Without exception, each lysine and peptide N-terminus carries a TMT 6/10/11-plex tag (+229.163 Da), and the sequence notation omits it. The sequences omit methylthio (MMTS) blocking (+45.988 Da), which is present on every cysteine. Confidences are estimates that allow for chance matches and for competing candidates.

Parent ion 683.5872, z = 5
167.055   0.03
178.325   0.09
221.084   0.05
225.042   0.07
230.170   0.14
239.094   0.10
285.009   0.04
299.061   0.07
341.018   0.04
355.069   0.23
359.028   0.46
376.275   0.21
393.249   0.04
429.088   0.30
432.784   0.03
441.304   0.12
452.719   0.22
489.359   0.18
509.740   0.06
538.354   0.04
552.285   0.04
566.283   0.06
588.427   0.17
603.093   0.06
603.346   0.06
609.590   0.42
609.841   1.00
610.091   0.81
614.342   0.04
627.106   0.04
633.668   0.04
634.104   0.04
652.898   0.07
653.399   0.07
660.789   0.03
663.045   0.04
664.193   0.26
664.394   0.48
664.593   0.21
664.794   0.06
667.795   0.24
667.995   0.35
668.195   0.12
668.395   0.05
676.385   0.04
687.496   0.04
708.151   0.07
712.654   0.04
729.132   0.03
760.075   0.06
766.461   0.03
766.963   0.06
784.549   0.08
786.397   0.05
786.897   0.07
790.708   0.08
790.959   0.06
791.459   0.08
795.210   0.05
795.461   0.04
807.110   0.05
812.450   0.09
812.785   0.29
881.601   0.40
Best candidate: SSNRDDNLPLTEAVRPKT[Phospho]PPVVIK (85%)
Modified residues: phosphorylation on T18; Formula: C139[13C]12H257N37[15N]3O46P; Monoisotopic mass: 3412.9052 Da; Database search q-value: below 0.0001; Protein match: Synapse-associated protein 1 (Syap1, Q9D5V6); Observed mass: 3412.900 Da; Order not shown by the fragments: S1-D6, P9-E12, A13-T18
Fragment assignments: 230.170 tag ion, 376.275 y1, 441.304 y6^2, 452.719 b6^2, 489.359 y2, 509.740 b7^2, 566.283 b8^2, 588.427 y3, 687.496 y4, 784.549 y5, 786.397 b12^2, 786.897 b12^2+i, 881.601 y6

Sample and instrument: The sample is from Mus musculus. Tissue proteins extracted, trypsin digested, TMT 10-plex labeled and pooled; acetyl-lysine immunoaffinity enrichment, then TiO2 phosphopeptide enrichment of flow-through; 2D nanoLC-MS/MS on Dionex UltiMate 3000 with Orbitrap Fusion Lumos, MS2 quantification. Sample details: strain: C57BL/6J; material: quadriceps muscle; extract: TiO2 phosphopeptide enrichment (acetyl-lysine flow-through); sex: female; mixed groups: young, aged, aged + Corylin, pooled reference. Protease for the digest: trypsin. Which instrument? Orbitrap Fusion Lumos.